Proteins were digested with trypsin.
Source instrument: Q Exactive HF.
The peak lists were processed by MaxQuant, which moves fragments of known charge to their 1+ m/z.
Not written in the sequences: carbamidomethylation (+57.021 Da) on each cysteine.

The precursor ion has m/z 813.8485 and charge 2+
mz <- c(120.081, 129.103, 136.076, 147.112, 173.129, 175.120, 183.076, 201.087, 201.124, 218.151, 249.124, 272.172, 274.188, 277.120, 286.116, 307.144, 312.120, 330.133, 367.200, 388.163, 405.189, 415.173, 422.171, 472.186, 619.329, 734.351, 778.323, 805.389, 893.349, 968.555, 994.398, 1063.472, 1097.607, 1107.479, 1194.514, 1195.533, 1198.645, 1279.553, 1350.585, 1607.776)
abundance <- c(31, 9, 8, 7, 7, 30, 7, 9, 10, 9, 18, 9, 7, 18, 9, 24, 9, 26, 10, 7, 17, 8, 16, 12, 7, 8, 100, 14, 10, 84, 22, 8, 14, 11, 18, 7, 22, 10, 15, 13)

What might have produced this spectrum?
GGGGGFSLTDPCVDCK
Reliability: firm

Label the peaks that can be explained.
y1 147.11; y2 307.14; y3 422.17; y6 778.32; y7 893.35; y8 994.40; y9 1107.48; y10 1194.51; b5 286.12; b9 734.35; y1-18 129.10; b6-18 415.17; int. DPCV 472.19; imm. F 120.08